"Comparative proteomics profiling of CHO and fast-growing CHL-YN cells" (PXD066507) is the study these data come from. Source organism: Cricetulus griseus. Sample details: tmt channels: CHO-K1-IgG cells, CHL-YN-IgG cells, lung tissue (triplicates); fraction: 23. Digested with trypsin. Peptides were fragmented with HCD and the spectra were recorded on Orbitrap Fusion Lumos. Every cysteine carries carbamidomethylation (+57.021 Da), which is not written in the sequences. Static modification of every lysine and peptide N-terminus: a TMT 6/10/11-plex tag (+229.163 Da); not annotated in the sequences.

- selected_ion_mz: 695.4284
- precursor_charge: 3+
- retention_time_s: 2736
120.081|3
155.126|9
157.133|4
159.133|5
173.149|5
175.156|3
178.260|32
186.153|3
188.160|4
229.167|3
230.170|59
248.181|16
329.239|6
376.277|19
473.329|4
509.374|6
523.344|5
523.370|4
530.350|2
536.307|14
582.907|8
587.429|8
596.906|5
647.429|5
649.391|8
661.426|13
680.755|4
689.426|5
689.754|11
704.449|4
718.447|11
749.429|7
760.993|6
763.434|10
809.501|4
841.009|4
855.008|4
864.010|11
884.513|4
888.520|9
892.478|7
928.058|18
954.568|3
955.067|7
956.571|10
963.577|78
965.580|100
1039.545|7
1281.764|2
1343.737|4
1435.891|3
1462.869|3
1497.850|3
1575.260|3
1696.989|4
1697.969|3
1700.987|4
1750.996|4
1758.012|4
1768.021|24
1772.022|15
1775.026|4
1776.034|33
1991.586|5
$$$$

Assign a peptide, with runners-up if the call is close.
KTKFENLCK, 99%

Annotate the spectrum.
y1: 376.277
y2: 536.307
y3: 649.391
y4: 763.434
y5: 892.478
y6: 1039.545
y8: 1497.850
y8++: 749.429
b1: 587.429
b3++: 523.370
b4++: 596.906
b5++: 661.426
b6: 1435.891
b6++: 718.447
b8++: 855.008
prec-H2O+++: 689.426
prec-NH3+++: 689.754
imm F: 120.081
tag ion: 230.170